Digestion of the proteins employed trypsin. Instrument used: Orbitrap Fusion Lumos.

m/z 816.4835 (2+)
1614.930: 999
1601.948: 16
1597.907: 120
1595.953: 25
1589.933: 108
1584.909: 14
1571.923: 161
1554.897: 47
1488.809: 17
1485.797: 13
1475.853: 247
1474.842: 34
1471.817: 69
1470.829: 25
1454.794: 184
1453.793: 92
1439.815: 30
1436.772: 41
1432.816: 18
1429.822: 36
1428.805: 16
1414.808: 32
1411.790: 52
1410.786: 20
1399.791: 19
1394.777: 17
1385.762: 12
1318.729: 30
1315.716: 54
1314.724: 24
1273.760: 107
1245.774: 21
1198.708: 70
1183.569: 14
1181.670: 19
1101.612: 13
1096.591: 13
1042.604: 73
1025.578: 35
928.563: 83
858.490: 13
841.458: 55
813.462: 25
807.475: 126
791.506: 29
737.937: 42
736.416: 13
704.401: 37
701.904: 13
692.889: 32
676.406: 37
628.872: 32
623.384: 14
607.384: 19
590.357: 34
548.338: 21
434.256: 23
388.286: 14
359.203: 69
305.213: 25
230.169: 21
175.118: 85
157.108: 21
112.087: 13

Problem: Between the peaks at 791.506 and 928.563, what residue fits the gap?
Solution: Peak-to-peak difference 137.057; matches histidine (H), residue mass 137.059.

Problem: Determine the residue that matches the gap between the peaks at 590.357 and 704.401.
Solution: A gap of 114.044 fits asparagine (N), residue mass 114.043.

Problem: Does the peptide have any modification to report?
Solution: Yes, the following: a TMTpro tag on the N-terminus and a TMTpro tag on K5.

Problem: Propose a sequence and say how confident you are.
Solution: [TMTpro]-ERNHK[TMTpro]PSR - secure

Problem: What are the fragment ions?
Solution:
  112.09 R-NH3 immonium
  157.11 y1-H2O
  175.12 y1
  305.21 whole tag
  359.20 y3
  434.26 b1
  590.36 b2
  628.87 b5-NH3^2+
  676.41 a3
  704.40 b3
  791.51 y4
  807.48 precursor-H2O^2+
  813.46 a4
  841.46 b4
  928.56 y5
  1025.58 y6-NH3
  1042.60 y6
  1181.67 y7-NH3
  1198.71 y7
  1273.76 b5

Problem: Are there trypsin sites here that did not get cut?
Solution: n = 1; after R2.

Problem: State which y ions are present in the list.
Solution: y1, y3, y4, y5, y6 and y7.

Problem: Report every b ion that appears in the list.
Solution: b1, b2, b3, b4 and b5.